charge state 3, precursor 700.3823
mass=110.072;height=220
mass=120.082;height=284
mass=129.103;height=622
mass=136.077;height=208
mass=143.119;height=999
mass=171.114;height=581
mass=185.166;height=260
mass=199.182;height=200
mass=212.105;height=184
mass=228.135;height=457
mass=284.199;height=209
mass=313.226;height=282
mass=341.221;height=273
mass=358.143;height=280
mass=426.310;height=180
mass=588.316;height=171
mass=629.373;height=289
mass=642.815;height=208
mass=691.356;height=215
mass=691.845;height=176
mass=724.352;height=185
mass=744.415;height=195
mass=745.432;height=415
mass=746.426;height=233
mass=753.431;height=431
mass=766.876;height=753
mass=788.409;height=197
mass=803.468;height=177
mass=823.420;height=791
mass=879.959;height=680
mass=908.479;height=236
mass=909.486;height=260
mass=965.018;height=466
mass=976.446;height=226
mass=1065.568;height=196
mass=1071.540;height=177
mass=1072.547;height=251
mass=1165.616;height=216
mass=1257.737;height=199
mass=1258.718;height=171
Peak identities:
m/z 143.119: a2
m/z 823.420: y15^2+
m/z 766.876: y14^2+
m/z 879.959: y16^2+
m/z 129.103: y1-H2O
m/z 171.114: b2
m/z 965.018: y18^2+
m/z 228.135: b3
m/z 313.226: a4
m/z 341.221: b4
m/z 976.446: y8
m/z 110.072: imm. H
m/z 284.199: internal IGL
m/z 136.077: imm. Y
m/z 724.352: y6
Proposed peptide: GIGLLISNGGKIHDYEGIDK
Est. probability: 0.90
Alternatives: none close
Chemical formula: C93H151N25O30
Theoretical neutral mass: 2098.1059 Da
Mass error: +9.1 ppm
Share of listed intensity explained: 55%
Backbone bonds with an ion: 7 of 19
Source protein: L-threonine dehydrogenase (C3Y92_07540, A0A4P6HJ25)
Observed mass: 2098.125 Da
Order not shown by the fragments: G1-I2, S7-I12, H13-D14, Y15-K20

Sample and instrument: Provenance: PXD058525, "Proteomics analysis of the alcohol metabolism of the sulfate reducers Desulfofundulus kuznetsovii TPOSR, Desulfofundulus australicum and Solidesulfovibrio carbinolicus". The sample: material: cells; genotype: wild type; treatment: electron donor: methanol; dose: 20 mM; medium: sulfate basal medium with cobalt and vitamin B12; time: mid-exponential phase. The protease here was trypsin. The instrument was Orbitrap Exploris 480, and the fragmentation method was HCD.